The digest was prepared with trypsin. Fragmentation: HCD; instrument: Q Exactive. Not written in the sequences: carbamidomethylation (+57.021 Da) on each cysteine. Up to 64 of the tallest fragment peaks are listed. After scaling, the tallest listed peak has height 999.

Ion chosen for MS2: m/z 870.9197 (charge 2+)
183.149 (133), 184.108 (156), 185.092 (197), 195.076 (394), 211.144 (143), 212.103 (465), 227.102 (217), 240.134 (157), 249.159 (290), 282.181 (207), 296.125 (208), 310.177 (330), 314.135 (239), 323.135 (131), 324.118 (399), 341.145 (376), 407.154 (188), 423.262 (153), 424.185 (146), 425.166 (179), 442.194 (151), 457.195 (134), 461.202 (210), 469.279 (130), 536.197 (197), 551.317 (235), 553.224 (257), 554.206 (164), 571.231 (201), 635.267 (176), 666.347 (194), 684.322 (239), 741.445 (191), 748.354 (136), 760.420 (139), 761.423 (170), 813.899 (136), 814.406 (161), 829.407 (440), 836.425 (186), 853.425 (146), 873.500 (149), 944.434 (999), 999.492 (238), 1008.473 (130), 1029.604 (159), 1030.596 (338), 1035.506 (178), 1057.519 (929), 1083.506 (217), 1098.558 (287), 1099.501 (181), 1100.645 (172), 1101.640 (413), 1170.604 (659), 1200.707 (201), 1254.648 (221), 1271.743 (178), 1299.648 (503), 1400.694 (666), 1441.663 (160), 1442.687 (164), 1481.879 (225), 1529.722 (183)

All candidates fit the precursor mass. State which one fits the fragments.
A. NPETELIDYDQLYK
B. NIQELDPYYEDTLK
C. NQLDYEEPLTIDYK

A; NPETELIDYDQLYK. Matches (b and y ions) = 17 for A, 1 for B and 2 for C.

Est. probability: 0.99
Peak identities: 184.108 = a2+, 195.076 = b2-NH3+, 212.103 = b2+, 227.102 = internal PE, 310.177 = y2+, 323.135 = b3-H2O+, 324.118 = b3-NH3+, 341.145 = b3+, 407.154 = internal YDQ, 423.262 = y3+, 424.185 = b4-H2O+, 425.166 = b4-NH3+, 442.194 = b4+, 457.195 = internal PETE, 551.317 = y4+, 553.224 = b5-H2O+, 554.206 = b5-NH3+, 571.231 = b5+, 666.347 = y5+, 684.322 = b6+, 813.899 = y13++, 814.406 = y13++ 13C, 829.407 = y6+, 944.434 = y7+, 1057.519 = y8+, 1170.604 = y9+, 1299.648 = y10+, 1400.694 = y11+, 1529.722 = y12+